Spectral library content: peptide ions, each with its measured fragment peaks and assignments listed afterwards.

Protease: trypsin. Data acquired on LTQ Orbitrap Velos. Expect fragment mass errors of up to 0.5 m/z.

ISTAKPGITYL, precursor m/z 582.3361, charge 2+
264.98 2
295.03 4 y2
355.09 3 b4-H2O
373.14 4 b4
396.11 5 y3
417.06 4
450.16 6
451.05 8
452.02 2
467.12 3
467.90 6
473.20 28 a5 or y9-H2O²⁺
473.76 6
477.09 3
482.20 7
483.02 3
498.66 3
501.25 9 b5
502.12 2 b5+i
502.73 3
507.72 10 b10-H2O²⁺
508.27 2
514.30 2
516.09 2
516.80 8 b10²⁺ or y10-H2O²⁺
523.23 3
525.22 2
529.12 3
535.09 2
536.09 3
537.20 8
538.15 5
544.50 3
550.51 3
551.30 3
553.26 7
554.29 6
558.33 2
559.18 3
560.00 5
560.77 3
563.25 12
564.24 100
564.87 22
567.11 3
570.23 3
572.19 6
572.72 10
573.26 13 p-H2O²⁺
573.79 3
645.29 3 y6-H2O
663.28 16 y6
664.23 4 y6+i
768.39 12 b8
769.35 2 b8+i
791.35 6 y7
862.39 4 y8
869.42 12 b9
870.39 3 b9+i
901.38 2
963.45 12 y9
964.38 3 y9+i
1032.46 3
1050.45 2 y10
Assignment confidence: almost certain, 99%

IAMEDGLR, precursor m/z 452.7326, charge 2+
156.99 6
175.00 2 y1
185.01 18 b2
186.06 1
202.96 2
261.03 1
271.04 6 y2-NH3
316.08 4 b3
332.07 2
345.18 6 y3
346.03 1
360.59 22 y6²⁺
361.14 4
388.25 1
414.42 1
417.16 2 a4
423.41 1
434.13 2
435.28 5
440.45 1
442.65 2
443.16 5 y4-NH3
443.78 9 p-H2O²⁺
445.10 4 b4
459.27 3
460.23 10 y4
461.15 2 y4+i
560.21 5 b5
561.18 1 b5+i
572.37 3
573.37 1
589.27 21 y5
590.21 4 y5+i
618.27 1
676.32 1
701.41 9
702.38 4
719.49 2
720.32 100 y6
721.24 27 y6+i
722.00 1
730.28 2 b7
772.41 4
773.39 2
791.32 16 y7
792.27 5 y7+i
Assignment confidence: almost certain, 99%